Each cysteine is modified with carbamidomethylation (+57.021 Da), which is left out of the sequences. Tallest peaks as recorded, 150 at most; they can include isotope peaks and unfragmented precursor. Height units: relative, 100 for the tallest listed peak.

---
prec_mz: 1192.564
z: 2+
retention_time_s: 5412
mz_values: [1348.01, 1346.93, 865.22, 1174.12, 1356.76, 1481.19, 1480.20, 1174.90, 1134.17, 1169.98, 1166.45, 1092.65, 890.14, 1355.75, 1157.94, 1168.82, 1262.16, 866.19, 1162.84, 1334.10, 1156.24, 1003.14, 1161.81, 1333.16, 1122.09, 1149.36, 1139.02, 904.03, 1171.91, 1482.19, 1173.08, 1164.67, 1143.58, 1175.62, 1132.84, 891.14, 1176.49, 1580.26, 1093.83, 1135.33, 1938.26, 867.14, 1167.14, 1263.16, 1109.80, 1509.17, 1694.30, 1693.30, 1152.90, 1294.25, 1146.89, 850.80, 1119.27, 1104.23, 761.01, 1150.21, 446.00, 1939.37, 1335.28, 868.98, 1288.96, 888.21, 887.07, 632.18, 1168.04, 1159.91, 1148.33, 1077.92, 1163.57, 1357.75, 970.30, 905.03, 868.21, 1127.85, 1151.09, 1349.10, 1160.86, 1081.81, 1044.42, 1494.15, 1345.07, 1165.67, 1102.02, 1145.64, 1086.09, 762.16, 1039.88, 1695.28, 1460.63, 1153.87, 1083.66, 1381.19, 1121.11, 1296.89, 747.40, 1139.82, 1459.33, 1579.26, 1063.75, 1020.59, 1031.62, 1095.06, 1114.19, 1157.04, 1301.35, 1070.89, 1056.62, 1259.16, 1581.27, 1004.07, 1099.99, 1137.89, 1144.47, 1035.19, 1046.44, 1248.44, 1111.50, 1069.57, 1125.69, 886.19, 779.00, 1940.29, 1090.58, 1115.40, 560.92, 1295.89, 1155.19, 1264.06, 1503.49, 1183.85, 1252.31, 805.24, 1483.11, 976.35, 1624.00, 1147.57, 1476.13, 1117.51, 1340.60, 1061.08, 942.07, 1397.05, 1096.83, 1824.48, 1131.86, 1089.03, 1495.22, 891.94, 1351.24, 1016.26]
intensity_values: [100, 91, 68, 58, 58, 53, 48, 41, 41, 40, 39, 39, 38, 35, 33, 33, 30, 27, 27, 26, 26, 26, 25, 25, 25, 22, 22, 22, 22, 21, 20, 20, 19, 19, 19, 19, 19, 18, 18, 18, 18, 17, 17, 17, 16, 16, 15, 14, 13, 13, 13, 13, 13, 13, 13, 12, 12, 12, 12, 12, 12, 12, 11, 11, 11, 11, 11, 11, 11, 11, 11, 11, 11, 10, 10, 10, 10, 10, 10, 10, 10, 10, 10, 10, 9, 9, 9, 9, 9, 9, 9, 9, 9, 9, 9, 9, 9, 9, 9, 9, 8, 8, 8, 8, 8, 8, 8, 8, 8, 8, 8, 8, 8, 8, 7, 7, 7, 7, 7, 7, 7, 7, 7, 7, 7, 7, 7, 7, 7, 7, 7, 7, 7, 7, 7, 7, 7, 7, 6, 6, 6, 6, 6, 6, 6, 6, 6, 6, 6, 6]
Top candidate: SLGSTGGMNVFAQMIEEADGLEK
How sure: very high
Modifications: none | Monoisotopic mass: 2383.1036 Da | Intensity explained: 23% | Bonds covered: 12 of 22 | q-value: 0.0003 | Precursor neutral mass: 2383.113 Da | Residues the ladder does not order: S1-L2, S4-G7, M8-V10, D19-K23
Ion assignments: 446.00: y4 or b5, 560.92: y5, 632.18: y6, 761.01: y7, 886.19: b10-H2O, 887.07: b10-NH3, 890.14: y8, 891.14: y8 isotope, 904.03: b10, 905.03: b10 isotope, 1003.14: y9, 1004.07: y9 isotope, 1063.75: y20²⁺, 1092.65: y21²⁺, 1104.23: b12-H2O, 1122.09: b12, 1134.17: y10, 1135.33: y10 isotope, 1262.16: y11, 1263.16: y11 isotope, 1333.16: y12, 1334.10: y12 isotope, 1381.19: b14, 1480.20: y13, 1481.19: y13 isotope, 1824.48: y16

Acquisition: Cleavage enzyme: trypsin. The fragmentation method was CID. MS2 resolution: low (0.5 m/z tolerance).